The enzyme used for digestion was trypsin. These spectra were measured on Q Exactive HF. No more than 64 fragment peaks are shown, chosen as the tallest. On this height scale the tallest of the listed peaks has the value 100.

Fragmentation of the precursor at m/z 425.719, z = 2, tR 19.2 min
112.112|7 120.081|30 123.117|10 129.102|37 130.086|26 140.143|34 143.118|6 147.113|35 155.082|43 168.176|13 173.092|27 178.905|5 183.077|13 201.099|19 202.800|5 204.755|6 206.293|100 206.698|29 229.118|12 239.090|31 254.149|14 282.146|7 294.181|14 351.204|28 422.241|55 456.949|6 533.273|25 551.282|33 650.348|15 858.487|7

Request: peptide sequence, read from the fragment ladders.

Precursor m/z 425.719, charge 2+, neutral mass 849.423 Da.

Starting from water plus a proton (19.018), the y series reads from the C-terminus:
y1 147.113: +128.095 = K
y2 294.181: +147.068 = F
y3 351.204: +57.023 = G
y4 422.241: +71.037 = A
y5 551.282: +129.041 = E
y6 650.348: +99.066 = V
Spacing between the final y ion and MH+: 200.08 = a mass that would fit A + E

From these steps alone: [gap 200.08]VEAGFK.

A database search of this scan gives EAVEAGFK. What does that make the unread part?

Gap 200.08 -> EA (200.080)
The whole peptide comes to 849.423 Da, against 849.423 measured.

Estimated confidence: 0.99
Fragment assignments:
- imm. F, 120.08
- y1-H2O, 129.10
- y1-NH3, 130.09
- y1, 147.11
- a2, 173.09
- b2-H2O, 183.08
- int. VE, 229.12
- b3-H2O, 282.15
- y2, 294.18
- y3, 351.20
- y4, 422.24
- y5-H2O, 533.27
- y5, 551.28
- y6, 650.35